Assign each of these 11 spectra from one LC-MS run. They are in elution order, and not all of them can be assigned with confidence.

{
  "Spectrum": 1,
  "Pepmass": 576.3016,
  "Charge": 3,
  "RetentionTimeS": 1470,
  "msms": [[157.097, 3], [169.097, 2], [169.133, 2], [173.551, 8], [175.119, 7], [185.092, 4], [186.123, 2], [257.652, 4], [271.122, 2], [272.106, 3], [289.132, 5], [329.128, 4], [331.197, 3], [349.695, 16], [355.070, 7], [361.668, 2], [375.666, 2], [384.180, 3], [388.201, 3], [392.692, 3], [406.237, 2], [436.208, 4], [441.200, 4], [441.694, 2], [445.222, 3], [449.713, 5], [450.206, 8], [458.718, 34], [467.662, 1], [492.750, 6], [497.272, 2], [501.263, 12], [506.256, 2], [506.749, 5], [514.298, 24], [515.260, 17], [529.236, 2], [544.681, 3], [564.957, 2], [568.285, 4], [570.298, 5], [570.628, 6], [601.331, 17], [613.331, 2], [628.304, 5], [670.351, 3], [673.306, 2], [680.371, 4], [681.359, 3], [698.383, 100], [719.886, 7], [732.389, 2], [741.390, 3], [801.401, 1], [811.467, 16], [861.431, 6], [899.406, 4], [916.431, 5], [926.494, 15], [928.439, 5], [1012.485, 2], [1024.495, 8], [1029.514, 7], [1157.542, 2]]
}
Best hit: C[Carbamidomethyl]KVNNK[Carbamidomethyl]DLPSPIER (tentative, 60%)
Fragment assignments: internal PS-CO = 157.097 | y1 = 175.119 | internal PS = 185.092 | y4++ = 257.652 | b2-H2O = 271.122 | b2-NH3 = 272.106 | b2 = 289.132 | y6++ = 349.695 | b3 = 388.201 | b6-NH3++ = 392.692 | y7++ = 406.237 | b7-H2O++ = 449.713 | b7-NH3++ = 450.206 | b7++ = 458.718 | y4-NH3 = 497.272 | b8-H2O++ = 506.256 | b8-NH3++ = 506.749 | y4 = 514.298 | b8++ = 515.260 | internal NNK[Carbamidomethyl]D = 529.236 | precursor-H2O+++ = 570.298 | precursor-NH3+++ = 570.628 | y5 = 601.331 | y10++ = 613.331 | y11++ = 670.351 | y6-H2O = 680.371 | y6-NH3 = 681.359 | y6 = 698.383 | y12++ = 719.886 | b6 = 801.401 | y7 = 811.467 | b7-NH3 = 899.406 | b7 = 916.431 | y8 = 926.494 | b8-NH3 = 1012.485 | b8 = 1029.514

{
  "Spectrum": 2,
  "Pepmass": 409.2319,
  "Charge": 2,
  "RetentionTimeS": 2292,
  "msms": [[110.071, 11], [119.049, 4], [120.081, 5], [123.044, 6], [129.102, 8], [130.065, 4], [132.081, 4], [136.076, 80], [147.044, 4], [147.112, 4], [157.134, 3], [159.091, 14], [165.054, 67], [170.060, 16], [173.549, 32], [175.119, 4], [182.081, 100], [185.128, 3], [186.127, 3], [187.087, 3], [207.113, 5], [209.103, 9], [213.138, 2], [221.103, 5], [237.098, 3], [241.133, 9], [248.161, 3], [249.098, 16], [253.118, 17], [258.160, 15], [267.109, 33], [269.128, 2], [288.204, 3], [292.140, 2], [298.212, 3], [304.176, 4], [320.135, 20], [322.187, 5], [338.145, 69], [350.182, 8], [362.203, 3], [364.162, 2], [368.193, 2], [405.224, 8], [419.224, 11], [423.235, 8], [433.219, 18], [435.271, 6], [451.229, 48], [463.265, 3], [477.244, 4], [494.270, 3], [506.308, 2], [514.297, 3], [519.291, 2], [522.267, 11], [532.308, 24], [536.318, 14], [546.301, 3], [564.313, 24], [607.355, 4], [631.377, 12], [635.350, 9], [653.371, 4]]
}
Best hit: WVLNGTK (good, 85%)
Modified residues: none | Theoretical neutral mass: 816.4494 Da | Intensity explained: 11% | Source protein: Short-chain specific acyl-CoA dehydrogenase, mitochondrial (Acads, Q07417) | Position in protein: 177-183
Fragment assignments: y1-H2O = 129.102 | y1 = 147.112 | Imm-W = 159.091 | y2 = 248.161 | a2 = 258.160 | y4 = 419.224 | y5-H2O = 514.297 | y5 = 532.308 | y6 = 631.377

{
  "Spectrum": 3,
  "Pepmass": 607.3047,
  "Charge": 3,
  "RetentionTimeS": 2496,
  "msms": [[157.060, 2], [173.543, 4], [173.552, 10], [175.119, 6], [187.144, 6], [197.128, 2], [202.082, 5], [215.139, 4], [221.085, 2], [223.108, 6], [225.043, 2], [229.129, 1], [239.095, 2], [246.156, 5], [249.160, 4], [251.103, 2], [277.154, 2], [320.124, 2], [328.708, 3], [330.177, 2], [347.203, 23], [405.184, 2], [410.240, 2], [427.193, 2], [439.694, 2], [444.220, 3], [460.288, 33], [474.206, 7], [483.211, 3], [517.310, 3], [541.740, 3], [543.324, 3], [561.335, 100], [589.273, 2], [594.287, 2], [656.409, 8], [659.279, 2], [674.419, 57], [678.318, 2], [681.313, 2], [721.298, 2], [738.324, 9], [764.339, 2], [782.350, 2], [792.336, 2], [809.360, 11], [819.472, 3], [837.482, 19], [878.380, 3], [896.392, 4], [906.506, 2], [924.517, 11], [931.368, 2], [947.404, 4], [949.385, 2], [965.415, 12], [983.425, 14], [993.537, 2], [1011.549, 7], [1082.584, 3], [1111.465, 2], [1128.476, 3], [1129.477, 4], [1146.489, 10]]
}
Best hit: SNNKYMASSYLTLTAR (firm, 99%)
Modified residues: none | Theoretical neutral mass: 1818.8934 Da | Intensity explained: 88%
Fragment assignments: y1 = 175.119 | internal LT-CO = 187.144 | internal LT-H2O = 197.128 | b2 = 202.082 | internal LT = 215.139 | internal SY-CO = 223.108 | y2-NH3 = 229.129 | y2 = 246.156 | internal YL-CO = 249.160 | internal SY = 251.103 | internal YL = 277.154 | y6-H2O++ = 328.708 | y3-NH3 = 330.177 | y3 = 347.203 | b7++ = 405.184 | y7-H2O++ = 410.240 | b4-NH3 = 427.193 | b8-H2O++ = 439.694 | b4 = 444.220 | y4 = 460.288 | b9-H2O++ = 483.211 | y5-H2O = 543.324 | y5 = 561.335 | b5-H2O = 589.273 | y6-H2O = 656.409 | y6 = 674.419 | b6-NH3 = 721.298 | b6 = 738.324 | b7-NH3 = 792.336 | b7 = 809.360 | y7-H2O = 819.472 | y7 = 837.482 | b8-H2O = 878.380 | b8 = 896.392 | y8-H2O = 906.506 | y8 = 924.517 | b9-H2O = 965.415 | b9 = 983.425 | y9-H2O = 993.537 | y9 = 1011.549 | y10 = 1082.584 | b10-H2O = 1128.476 | b10-H2O 13C = 1129.477 | b10 = 1146.489

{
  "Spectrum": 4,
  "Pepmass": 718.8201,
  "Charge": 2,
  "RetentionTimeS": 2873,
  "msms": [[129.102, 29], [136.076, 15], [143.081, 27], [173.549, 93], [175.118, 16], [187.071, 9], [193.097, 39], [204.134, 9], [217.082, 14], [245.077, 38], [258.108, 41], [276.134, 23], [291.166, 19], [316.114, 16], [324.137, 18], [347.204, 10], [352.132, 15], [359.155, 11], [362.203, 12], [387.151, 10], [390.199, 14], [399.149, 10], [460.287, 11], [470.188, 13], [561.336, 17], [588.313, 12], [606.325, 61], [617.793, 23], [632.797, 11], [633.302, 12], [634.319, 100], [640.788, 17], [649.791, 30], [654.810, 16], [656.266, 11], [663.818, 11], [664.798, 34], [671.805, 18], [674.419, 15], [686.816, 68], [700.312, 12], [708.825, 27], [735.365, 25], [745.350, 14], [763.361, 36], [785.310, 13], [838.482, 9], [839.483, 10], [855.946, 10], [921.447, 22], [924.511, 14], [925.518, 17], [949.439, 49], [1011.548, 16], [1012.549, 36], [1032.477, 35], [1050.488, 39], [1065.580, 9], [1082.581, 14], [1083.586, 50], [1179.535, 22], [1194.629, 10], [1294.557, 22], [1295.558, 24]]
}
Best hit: no peptide assigned

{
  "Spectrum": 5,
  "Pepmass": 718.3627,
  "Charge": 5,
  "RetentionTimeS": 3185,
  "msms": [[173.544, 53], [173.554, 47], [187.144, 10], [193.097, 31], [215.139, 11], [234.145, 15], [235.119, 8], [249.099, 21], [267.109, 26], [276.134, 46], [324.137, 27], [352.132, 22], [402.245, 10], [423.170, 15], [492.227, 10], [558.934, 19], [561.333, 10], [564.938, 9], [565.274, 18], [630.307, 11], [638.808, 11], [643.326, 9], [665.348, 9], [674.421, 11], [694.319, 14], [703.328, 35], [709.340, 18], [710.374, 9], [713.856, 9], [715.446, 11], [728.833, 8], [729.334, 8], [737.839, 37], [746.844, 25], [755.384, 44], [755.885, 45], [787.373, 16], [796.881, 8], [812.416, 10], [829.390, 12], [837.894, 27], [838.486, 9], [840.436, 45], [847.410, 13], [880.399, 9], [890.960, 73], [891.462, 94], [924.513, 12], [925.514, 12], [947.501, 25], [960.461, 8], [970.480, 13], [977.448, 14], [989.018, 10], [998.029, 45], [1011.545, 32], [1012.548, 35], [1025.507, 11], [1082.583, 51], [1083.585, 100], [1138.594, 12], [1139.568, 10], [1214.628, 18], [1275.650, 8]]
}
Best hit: EHPNVHFVTSQESVTLTGLPHHLAQAMQYVSK at M+2 (good, 90%)
Modified residues: none | Theoretical neutral mass: 3584.7834 Da | Intensity explained: 44% | Source protein: E3 ubiquitin-protein ligase DTX3L (Dtx3l, Q3UIR3) | Position in protein: 481-512
Fragment assignments: y2 = 234.145 | b2-H2O = 249.099 | b2 = 267.109 | internal MQY = 423.170 | b15+++ = 564.938 | b15+++ 13C = 565.274 | b11++ = 638.808 | b12-H2O++ = 694.319 | b12++ = 703.328 | b13-H2O++ = 737.839 | b13++ = 746.844 | y6 = 755.384 | b14-H2O++ = 787.373 | b15-H2O++ = 837.894 | y15++ = 840.436 | y16++ = 890.960 | y16++ 13C = 891.462 | y17++ = 947.501 | b8 = 960.461 | y18-H2O++ = 989.018 | y18++ = 998.029 | y9 = 1025.507 | y10 = 1138.594 | y11 = 1275.650

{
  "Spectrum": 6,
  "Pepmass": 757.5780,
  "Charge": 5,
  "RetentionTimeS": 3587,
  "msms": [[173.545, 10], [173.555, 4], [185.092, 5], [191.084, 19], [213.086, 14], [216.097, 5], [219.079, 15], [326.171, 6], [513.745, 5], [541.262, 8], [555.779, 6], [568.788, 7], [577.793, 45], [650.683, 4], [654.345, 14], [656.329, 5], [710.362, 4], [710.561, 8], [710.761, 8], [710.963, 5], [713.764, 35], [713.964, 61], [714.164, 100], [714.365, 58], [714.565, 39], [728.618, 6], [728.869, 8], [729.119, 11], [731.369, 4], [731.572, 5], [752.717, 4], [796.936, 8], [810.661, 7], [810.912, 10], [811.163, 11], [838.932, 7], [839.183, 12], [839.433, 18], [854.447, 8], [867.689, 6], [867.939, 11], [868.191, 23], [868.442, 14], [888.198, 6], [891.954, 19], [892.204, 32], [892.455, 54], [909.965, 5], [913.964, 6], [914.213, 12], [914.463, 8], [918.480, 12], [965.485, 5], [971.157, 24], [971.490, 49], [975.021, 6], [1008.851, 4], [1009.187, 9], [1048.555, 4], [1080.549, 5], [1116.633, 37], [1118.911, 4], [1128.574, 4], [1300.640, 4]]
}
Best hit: MSPDLSQIPSKDLDC[Carbamidomethyl]FIQDHLRPSPQFQQQVK at M+1 (good, 90%)
Modified residues: carbamidomethylation on C15 | Theoretical neutral mass: 3781.8556 Da | Intensity explained: 44% | Source protein: 2'-5'-oligoadenylate synthase 3 (Oas3, Q8VI93) | Position in protein: 456-487
Fragment assignments: a2 = 191.084 | b2 = 219.079 | y30^5 = 713.764 | y30^5 13C = 713.964 | y30^5 13C2 = 714.164 | y30^5 13C3 = 714.365 | y18+++ = 752.717 | y13++ = 796.936 | y14++ = 854.447 | y15-NH3++ = 909.965 | y15++ = 918.480 | y24+++ = 971.157 | y24+++ 13C = 971.490 | y16++ = 975.021 | y25+++ = 1008.851 | y25+++ 13C = 1009.187 | y17++ = 1048.555 | y27+++ = 1080.549 | y18++ = 1128.574

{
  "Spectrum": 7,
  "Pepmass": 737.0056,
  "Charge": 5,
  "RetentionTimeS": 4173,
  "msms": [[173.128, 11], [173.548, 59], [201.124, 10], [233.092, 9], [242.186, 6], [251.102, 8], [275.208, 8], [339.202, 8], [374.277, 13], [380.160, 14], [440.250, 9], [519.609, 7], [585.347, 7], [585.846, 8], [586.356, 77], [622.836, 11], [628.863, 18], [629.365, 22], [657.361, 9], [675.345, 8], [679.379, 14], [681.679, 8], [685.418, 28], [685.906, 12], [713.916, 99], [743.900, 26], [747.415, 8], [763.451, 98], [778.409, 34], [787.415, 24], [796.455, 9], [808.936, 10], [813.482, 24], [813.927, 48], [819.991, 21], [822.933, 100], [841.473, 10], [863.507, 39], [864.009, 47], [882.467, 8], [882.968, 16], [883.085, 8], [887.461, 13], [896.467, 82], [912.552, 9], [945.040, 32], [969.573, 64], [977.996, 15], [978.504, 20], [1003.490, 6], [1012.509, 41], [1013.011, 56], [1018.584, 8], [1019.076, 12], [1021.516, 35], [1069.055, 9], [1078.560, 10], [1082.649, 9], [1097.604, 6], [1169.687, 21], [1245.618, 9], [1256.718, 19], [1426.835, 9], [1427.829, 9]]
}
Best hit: LKASLDRPFTDLESAFYSIVGLSSLGVQVPDVKK at M+1 (firm, 99%)
Modified residues: none | Theoretical neutral mass: 3678.9873 Da | Intensity explained: 85% | Source protein: Dolichyl-diphosphooligosaccharide--protein glycosyltransferase subunit 2 (Rpn2, Q9DBG6) | Position in protein: 37-70
Fragment assignments: internal SL-CO = 173.128 | internal SL = 201.124 | internal YS-H2O = 233.092 | b2 = 242.186 | internal YS = 251.102 | y2 = 275.208 | y3 = 374.277 | internal PDVK = 440.250 | y11++ = 585.347 | y11++ 13C = 585.846 | y5 = 586.356 | b11++ = 622.836 | y12++ = 628.863 | y12++ 13C = 629.365 | b12++ = 679.379 | y6 = 685.418 | y14++ = 713.916 | b13++ = 743.900 | y15++ = 763.451 | b14-H2O++ = 778.409 | b14++ = 787.415 | y7-NH3 = 796.455 | y7 = 813.482 | b15-H2O++ = 813.927 | y16++ = 819.991 | b15++ = 822.933 | y17++ = 863.507 | y17++ 13C = 864.009 | b16-H2O++ = 887.461 | b16++ = 896.467 | y8 = 912.552 | y18++ = 945.040 | y9 = 969.573 | b17++ = 977.996 | b17++ 13C = 978.504 | b18-H2O++ = 1012.509 | b18-H2O++ 13C = 1013.011 | b18++ = 1021.516 | b19-H2O++ = 1069.055 | y10 = 1082.649 | y21++ = 1097.604 | y11 = 1169.687 | y12 = 1256.718 | y14 = 1426.835 | y14 13C = 1427.829

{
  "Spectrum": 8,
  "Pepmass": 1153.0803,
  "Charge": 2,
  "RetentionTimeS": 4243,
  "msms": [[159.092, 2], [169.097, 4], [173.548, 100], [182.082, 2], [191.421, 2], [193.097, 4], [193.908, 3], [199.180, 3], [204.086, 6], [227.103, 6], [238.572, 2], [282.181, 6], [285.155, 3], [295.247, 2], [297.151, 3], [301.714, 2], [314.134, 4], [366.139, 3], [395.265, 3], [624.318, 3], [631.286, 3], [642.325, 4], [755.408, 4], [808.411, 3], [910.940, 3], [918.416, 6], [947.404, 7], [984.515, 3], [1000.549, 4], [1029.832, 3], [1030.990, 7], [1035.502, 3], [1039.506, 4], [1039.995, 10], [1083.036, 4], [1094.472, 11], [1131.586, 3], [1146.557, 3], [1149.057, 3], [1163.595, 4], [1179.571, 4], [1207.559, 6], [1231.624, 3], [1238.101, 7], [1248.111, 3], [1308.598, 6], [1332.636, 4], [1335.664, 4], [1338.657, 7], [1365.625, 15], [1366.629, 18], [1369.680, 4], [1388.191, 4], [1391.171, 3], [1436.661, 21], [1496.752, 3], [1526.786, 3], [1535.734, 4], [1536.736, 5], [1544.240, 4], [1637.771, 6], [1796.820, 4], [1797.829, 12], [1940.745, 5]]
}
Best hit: LLPALC[Carbamidomethyl]TVAGTIFSC[Carbamidomethyl]TNYFR at M+1 (firm, 99%)
Modified residues: carbamidomethylation on C6 and carbamidomethylation on C15 | Theoretical neutral mass: 2303.1442 Da | Intensity explained: 32% | Source protein: Choline/ethanolaminephosphotransferase 1 (Cept1, Q8BGS7) | Position in protein: 248-267
Fragment assignments: a2 = 199.180 | internal LPA = 282.181 | b4 = 395.265 | internal PALC[Carbamidomethyl]TV = 642.325 | y7 = 947.404 | y18-NH3++ = 1030.990 | y8 = 1094.472 | y9 = 1207.559 | y10 = 1308.598 | y11 = 1365.625 | y11 13C = 1366.629 | y12 = 1436.661 | y13 = 1535.734 | y13 13C = 1536.736 | y15 = 1796.820 | y15 13C = 1797.829

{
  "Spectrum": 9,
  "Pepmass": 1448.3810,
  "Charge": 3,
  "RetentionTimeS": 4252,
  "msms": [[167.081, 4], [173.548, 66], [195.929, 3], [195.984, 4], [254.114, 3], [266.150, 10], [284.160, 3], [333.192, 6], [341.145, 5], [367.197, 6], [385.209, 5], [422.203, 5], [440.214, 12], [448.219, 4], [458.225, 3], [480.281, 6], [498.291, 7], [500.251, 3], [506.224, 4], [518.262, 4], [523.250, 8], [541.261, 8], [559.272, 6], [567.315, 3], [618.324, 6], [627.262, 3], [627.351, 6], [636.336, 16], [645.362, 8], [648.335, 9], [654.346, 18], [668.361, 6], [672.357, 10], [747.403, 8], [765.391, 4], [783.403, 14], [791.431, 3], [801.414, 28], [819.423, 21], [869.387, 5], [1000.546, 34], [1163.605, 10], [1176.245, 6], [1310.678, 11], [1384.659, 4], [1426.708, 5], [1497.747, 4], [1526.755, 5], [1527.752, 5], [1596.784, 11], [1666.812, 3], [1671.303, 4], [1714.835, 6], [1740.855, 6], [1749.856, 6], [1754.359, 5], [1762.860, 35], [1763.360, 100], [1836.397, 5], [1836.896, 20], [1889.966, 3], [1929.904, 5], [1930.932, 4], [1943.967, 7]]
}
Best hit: SSPSVTLFPPS[Formyl]SEELETNKATLVC[Carbamidomethyl]TITDFYPGVVTVDWK (speculative, 10%); SSPSVTLFPPSS[Formyl]EELETNKATLVC[Carbamidomethyl]TITDFYPGVVTVDWK (speculative, 10%); SSPSVTLFPPSSEELET[Formyl]NKATLVC[Carbamidomethyl]TITDFYPGVVTVDWK (speculative, 5%); SSPSVTLFPPSSEELETNKAT[Formyl]LVC[Carbamidomethyl]TITDFYPGVVTVDWK (speculative, 5%)
Fragment assignments (top candidate): b3-H2O = 254.114 | internal PSV-H2O = 266.150 | internal PSV = 284.160 | y2 = 333.192 | b4-H2O = 341.145 | internal PSVT = 385.209 | b5-H2O = 440.214 | y3 = 448.219 | b5 = 458.225 | internal PSVTL = 498.291 | b6-H2O = 541.261 | b6 = 559.272 | internal PSVTLF = 645.362 | y5 = 648.335 | b7-H2O = 654.346 | b7 = 672.357 | y6 = 747.403 | a8 = 791.431 | b8-H2O = 801.414 | b8 = 819.423 | y9 = 1000.546 | y10 = 1163.605 | y11 = 1310.678 | y13 = 1526.755 | y13 13C = 1527.752 | y31-NH3++ = 1754.359 | y31++ = 1762.860 | y31++ 13C = 1763.360 | y32++ = 1836.397 | y32++ 13C = 1836.896

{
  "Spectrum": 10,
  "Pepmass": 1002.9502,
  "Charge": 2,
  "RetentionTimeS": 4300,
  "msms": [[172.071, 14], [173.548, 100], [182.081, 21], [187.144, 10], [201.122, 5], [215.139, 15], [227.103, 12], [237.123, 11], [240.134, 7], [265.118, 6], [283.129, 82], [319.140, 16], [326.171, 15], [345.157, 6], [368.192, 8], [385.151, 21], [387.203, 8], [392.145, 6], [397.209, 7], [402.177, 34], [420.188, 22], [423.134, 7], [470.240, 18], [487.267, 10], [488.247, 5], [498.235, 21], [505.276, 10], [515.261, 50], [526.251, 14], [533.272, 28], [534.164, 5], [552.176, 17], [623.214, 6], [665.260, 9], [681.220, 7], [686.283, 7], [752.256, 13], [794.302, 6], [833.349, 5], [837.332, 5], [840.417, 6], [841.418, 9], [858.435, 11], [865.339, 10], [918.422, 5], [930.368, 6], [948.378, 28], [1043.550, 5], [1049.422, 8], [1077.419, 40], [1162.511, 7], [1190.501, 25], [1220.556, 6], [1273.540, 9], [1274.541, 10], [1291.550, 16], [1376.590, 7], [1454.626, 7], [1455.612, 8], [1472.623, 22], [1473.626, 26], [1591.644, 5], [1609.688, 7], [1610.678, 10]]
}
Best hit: GNFTLPEVAEC[Carbamidomethyl]FDEITY (firm, 99%)
Modified residues: carbamidomethylation on C11 | Theoretical neutral mass: 2003.8823 Da | Intensity explained: 46% | Source protein: Heterogeneous nuclear ribonucleoprotein U (Hnrnpu, Q8VEK3) | Position in protein: 614-630
Fragment assignments: b2 = 172.071 | y1 = 182.081 | y2-H2O = 265.118 | y2 = 283.129 | b3 = 319.140 | internal PEV = 326.171 | internal FDE = 392.145 | internal PEVA = 397.209 | b4-H2O = 402.177 | b4 = 420.188 | internal C[Carbamidomethyl]FD = 423.134 | a5 = 505.276 | b5-H2O = 515.261 | internal PEVAE = 526.251 | b5 = 533.272 | internal EC[Carbamidomethyl]FD = 552.176 | internal PEVAEC[Carbamidomethyl] = 686.283 | b8-H2O = 840.417 | b8 = 858.435 | y12-H2O = 1454.626 | y12 = 1472.623 | y12 13C = 1473.626 | b14 = 1609.688 | b14 13C = 1610.678

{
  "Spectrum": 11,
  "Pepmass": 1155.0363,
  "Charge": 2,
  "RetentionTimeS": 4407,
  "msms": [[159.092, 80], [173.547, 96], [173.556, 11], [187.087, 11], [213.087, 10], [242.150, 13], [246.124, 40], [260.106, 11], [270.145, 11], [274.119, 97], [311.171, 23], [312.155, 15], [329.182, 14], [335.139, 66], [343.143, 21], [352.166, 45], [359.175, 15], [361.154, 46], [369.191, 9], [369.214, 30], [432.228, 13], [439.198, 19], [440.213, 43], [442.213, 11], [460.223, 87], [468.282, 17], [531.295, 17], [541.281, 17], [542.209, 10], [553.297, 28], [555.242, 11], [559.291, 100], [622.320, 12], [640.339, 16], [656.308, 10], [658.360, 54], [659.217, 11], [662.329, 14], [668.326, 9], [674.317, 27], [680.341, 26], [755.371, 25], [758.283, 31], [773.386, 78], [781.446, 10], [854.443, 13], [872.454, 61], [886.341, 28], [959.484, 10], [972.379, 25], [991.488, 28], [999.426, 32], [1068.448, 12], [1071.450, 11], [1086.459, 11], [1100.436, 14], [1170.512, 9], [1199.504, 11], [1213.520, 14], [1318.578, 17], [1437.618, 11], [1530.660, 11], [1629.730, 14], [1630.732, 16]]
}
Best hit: VTC[Carbamidomethyl]VVVDVSEDDPDVQISWF (firm, 99%)
Modified residues: carbamidomethylation on C3 | Theoretical neutral mass: 2308.0569 Da | Intensity explained: 67%
Fragment assignments: Imm-W = 159.092 | internal DP = 213.087 | internal QI = 242.150 | internal SW-CO = 246.124 | internal C[Carbamidomethyl]V = 260.106 | internal SW = 274.119 | internal QIS-H2O = 311.171 | internal PDV = 312.155 | internal QIS = 329.182 | b3-H2O = 343.143 | y2 = 352.166 | internal C[Carbamidomethyl]VV = 359.175 | b3 = 361.154 | a4 = 432.228 | y3 = 439.198 | internal PDVQ = 440.213 | b4-H2O = 442.213 | b4 = 460.223 | a5 = 531.295 | b5-H2O = 541.281 | internal PDVQI = 553.297 | b5 = 559.291 | b6 = 658.360 | y5-H2O = 662.329 | y5 = 680.341 | b7-H2O = 755.371 | b7 = 773.386 | b8-H2O = 854.443 | b8 = 872.454 | b9 = 959.484 | y8 = 991.488 | b12 = 1318.578 | y12 = 1437.618 | b14 = 1530.660 | b15 = 1629.730 | b15 13C = 1630.732

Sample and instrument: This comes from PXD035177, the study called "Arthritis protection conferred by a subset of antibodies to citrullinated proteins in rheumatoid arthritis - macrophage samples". Sample from Mus musculus. LPS-stimulated macrophage membrane/cytosolic protein extract immunoprecipitated with biotinylated antibodies on streptavidin beads; DTT/iodoacetamide, trypsin digestion, C18 desalting; nanoLC C18 50 cm, 80 min gradient, Orbitrap Fusion Lumos. Sample conditions: material: macrophage protein extract; treatment: LPS stimulation overnight; dose: 500 ng/ml LPS; extract: immunoprecipitation with biotinylated monoclonal antibody. Protease used: trypsin. Measured on Orbitrap Fusion Lumos (HCD).